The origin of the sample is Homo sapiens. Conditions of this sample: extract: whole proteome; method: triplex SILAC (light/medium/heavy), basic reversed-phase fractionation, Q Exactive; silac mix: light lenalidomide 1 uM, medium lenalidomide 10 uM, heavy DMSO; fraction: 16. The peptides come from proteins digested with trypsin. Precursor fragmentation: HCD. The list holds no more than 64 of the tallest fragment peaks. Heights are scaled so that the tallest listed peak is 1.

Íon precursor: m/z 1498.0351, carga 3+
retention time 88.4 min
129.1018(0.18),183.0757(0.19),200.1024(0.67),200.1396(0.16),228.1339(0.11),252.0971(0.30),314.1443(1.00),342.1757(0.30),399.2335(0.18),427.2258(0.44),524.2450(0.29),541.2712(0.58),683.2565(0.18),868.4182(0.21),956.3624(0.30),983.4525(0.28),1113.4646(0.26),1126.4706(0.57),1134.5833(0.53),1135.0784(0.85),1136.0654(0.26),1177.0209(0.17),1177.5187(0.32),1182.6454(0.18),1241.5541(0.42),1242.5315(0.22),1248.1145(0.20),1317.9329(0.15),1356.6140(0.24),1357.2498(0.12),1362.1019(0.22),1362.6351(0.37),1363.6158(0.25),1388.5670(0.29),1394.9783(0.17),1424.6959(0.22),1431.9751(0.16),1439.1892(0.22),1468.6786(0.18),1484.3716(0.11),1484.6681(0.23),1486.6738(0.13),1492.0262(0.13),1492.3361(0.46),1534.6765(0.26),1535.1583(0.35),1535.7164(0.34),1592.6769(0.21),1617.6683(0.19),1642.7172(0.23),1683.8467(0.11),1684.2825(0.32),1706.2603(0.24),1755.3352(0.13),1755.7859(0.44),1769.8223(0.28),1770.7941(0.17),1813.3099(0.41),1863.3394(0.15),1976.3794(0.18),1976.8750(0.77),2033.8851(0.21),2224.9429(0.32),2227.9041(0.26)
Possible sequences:
* AQNLNPMVDVKVDTEDIEKKPESFFTQFDAVC(cam)LTC(cam)C(cam)SR [good, 90%]
Chemical formula: C192H303N51O65S4
Theoretical neutral mass: 4491.0855 Da
Precursor error: -0.5 ppm
Cleavages seen: 15 of 37
Taxon: Homo sapiens
Observed mass: 4491.083 Da
Residues the ladder does not order: A1-Q2, P6-V8, V10-D13, T14-D16, I17-K19, P21-F25, T26-Q27, F28-D29, A30-V31, C32-L33, T34-R38
Labelled peaks:
129.1018(0.18) <none>,183.0757(0.19) <b2-NH3>,200.1024(0.67) <b2>,200.1396(0.16) <NL-CO internal>,228.1339(0.11) <NL internal>,252.0971(0.30) <none>,314.1443(1.00) <b3>,342.1757(0.30) <NLN internal>,399.2335(0.18) <a4>,427.2258(0.44) <b4>,524.2450(0.29) <b5-NH3>,541.2712(0.58) <b5>,683.2565(0.18) <y5>,868.4182(0.21) <b8>,956.3624(0.30) <y7>,983.4525(0.28) <b9>,1113.4646(0.26) <none>,1126.4706(0.57) <y9>,1134.5833(0.53) <b20^2>,1135.0784(0.85) <b20^2 iso1>,1136.0654(0.26) <none>,1177.0209(0.17) <y19^2>,1177.5187(0.32) <y19^2 iso1>,1182.6454(0.18) <none>,1241.5541(0.42) <none>,1242.5315(0.22) <none>,1248.1145(0.20) <none>,1317.9329(0.15) <none>,1356.6140(0.24) <none>,1357.2498(0.12) <none>,1362.1019(0.22) <y22^2>,1362.6351(0.37) <none>,1363.6158(0.25) <none>,1388.5670(0.29) <y11>,1394.9783(0.17) <none>,1424.6959(0.22) <b13>,1431.9751(0.16) <none>,1439.1892(0.22) <none>,1468.6786(0.18) <none>,1484.3716(0.11) <none>,1484.6681(0.23) <none>,1486.6738(0.13) <none>,1492.0262(0.13) <parent-H2O^3>,1492.3361(0.46) <parent-NH3^3>,1534.6765(0.26) <y25^2>,1535.1583(0.35) <none>,1535.7164(0.34) <none>,1592.6769(0.21) <none>,1617.6683(0.19) <y13>,1642.7172(0.23) <none>,1683.8467(0.11) <none>,1684.2825(0.32) <none>,1706.2603(0.24) <none>,1755.3352(0.13) <y29^2>,1755.7859(0.44) <none>,1769.8223(0.28) <b16>,1770.7941(0.17) <none>,1813.3099(0.41) <none>,1863.3394(0.15) <none>,1976.3794(0.18) <y33^2>,1976.8750(0.77) <y33^2 iso1>,2033.8851(0.21) <none>,2224.9429(0.32) <y18>,2227.9041(0.26) <none>